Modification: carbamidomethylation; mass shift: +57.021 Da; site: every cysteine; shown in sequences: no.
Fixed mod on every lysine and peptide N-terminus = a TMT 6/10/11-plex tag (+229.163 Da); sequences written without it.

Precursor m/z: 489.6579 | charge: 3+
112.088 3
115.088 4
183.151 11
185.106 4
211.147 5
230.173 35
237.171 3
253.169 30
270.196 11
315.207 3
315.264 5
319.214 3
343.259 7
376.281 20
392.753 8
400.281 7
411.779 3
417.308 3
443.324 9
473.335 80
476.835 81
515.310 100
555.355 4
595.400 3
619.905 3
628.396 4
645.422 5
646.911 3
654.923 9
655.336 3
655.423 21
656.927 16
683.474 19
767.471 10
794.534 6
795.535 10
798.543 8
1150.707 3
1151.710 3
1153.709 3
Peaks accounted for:
- imm(R-NH3), 112.088
- int. PI-CO, 183.151
- int. PI, 211.147
- whole tag, 230.173
- y2^2+, 237.171
- int. IR, 270.196
- a1, 315.264
- b1, 343.259
- y1, 376.281
- b5^2+, 392.753
- b2, 400.281
- y5-NH3^2+, 411.779
- y2, 473.335
- y6^2+, 476.835
- b3, 515.310
- b4, 628.396
- y4, 683.474
- b5-NH3, 767.471
Proposed sequence: LGDIRPIPK
Conf.: near certain, 99%
PTMs: only the fixed ones
Theoretical neutral mass: 1465.9386 Da
Backbone bonds with an ion: 7 of 8
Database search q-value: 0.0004
Organism: Desulfitobacterium hafniense
Measured neutral mass: 1465.952 Da
Stretches of unproven order: P6-I7

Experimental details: The sample originates from Desulfitobacterium hafniense DCB-2. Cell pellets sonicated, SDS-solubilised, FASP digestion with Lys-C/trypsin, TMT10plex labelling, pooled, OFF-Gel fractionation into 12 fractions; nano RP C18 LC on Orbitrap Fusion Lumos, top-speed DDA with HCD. The sample: strain: DCB-2; material: cells; extract: OFF-Gel peptide fraction; fraction: 12. The proteins were cleaved with trypsin. Peptides were fragmented with HCD and the spectra were recorded on Orbitrap Fusion Lumos.